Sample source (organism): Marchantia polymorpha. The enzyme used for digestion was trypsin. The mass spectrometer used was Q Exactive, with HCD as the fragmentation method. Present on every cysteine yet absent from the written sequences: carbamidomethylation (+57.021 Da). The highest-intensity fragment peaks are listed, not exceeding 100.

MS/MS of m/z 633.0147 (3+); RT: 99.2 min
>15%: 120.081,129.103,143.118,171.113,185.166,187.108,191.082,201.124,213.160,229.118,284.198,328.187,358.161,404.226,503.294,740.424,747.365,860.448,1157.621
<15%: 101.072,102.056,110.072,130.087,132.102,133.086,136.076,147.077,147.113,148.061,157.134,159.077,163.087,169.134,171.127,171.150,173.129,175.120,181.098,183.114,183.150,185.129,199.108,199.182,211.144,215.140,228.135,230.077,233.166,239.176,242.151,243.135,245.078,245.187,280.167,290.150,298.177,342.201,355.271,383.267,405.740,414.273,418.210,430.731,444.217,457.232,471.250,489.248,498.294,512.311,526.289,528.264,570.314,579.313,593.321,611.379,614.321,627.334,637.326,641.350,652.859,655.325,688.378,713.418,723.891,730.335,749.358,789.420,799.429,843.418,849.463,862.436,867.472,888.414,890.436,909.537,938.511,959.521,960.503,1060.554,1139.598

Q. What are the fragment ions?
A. [(147.077, "y2"), (404.226, "y4"), (503.294, "y5"), (747.365, "y7"), (860.448, "y8"), (430.731, "y8(2+)"), (959.521, "y9"), (1060.554, "y10"), (1157.621, "y11"), (579.313, "y11(2+)"), (171.113, "b2"), (284.198, "b3"), (383.267, "b4"), (498.294, "b5"), (611.379, "b6"), (740.424, "b7"), (938.511, "b9"), (614.321, "y6-18"), (730.335, "y7-17"), (843.418, "y8-17"), (1139.598, "y11-18"), (570.314, "y11-18(2+)"), (867.472, "b16-17(2+)"), (143.118, "a2"), (355.271, "a4"), (627.334, "p-17(3+)"), (159.077, "TG internal"), (173.129, "TV-28 internal"), (181.098, "PT-18 internal"), (183.114, "TV-18 internal"), (185.166, "VL-28 internal"), (199.108, "PT internal"), (201.124, "TV internal"), (213.160, "VL internal"), (215.140, "LE-28 internal"), (229.118, "DL internal"), (243.135, "LE internal"), (245.078, "DE internal"), (280.167, "PTV-18 internal"), (298.177, "PTV internal"), (328.187, "LVD internal"), (358.161, "DLE internal"), (457.232, "VDLE internal"), (526.289, "PTVID internal"), (102.056, "imm. E")]

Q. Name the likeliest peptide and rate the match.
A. AVLVDLEPTVIDEVRTGA
Match confidence: 99%

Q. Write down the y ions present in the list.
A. y2, y4, y5, y7, y8, y9, y10 and y11.

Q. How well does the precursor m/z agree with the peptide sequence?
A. The calculated m/z is 633.0141, so the error is +1.0 ppm.

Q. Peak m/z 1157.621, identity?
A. The ion y11 accounts for m/z 1157.621: the last 11 residues (PTVIDEVRTGA), charge 1+.

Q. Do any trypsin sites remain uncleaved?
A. Count: 1. Location: after R15.